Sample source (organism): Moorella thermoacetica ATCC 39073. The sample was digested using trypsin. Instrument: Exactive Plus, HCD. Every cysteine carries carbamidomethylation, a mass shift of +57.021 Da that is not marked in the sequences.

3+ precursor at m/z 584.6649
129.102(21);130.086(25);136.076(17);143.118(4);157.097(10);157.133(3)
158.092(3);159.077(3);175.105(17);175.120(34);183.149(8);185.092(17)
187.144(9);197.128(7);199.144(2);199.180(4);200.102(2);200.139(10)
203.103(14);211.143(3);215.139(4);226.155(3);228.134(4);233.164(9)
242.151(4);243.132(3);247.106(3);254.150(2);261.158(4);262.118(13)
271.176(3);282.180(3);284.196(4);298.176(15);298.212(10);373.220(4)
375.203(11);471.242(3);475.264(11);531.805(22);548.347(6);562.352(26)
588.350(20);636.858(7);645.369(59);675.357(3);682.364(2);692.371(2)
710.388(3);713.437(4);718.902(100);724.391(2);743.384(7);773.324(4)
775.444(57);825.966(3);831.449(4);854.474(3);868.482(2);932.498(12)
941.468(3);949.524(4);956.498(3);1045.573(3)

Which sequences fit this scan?
1. TTIFNLLTGVYRPTR (0.99)

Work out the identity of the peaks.
718.902 is y12 2+, 645.369 is y11 2+, 775.444 is y13 2+, 175.120 is y1, 531.805 is y9 2+, 129.102 is GV-CO internal, 588.350 is y10 2+, 185.092 is b2-H2O, 175.105 is a2, 136.076 is imm Y, 298.176 is b3-H2O, 203.103 is b2, 262.118 is FN internal, 932.498 is y8-NH3, 375.203 is IFN internal, 475.264 is y8 2+, 157.097 is GV internal, 200.139 is NL-CO internal, 233.164 is IF-CO internal, 187.144 is TI-CO internal, 197.128 is TI-H2O internal, 636.858 is y11-NH3 2+, 949.524 is y8, 228.134 is NL internal, 831.449 is y7-NH3, 215.139 is TI internal, 373.220 is y3, 261.158 is IF internal, 1045.573 is y9-NH3, 710.388 is y12-NH3 2+, 825.966 is y14 2+, 675.357 is y5-NH3, 158.092 is y1-NH3, 159.077 is TG internal

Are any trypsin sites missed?
It has none.

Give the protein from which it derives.
Amino acid/amide ABC transporter ATP-binding protein 1, HAAT family (Moth_2499, Q2RFK8), residues 43 to 57 (other genes whose proteins hold it: 1).

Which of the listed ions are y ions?
y1, y3, y8, y9, y10, y11, y12, y13 and y14.

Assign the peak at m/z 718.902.
What appears at m/z 718.902 is y12 2+, namely the last 12 residues (FNLLTGVYRPTR), charge 2+.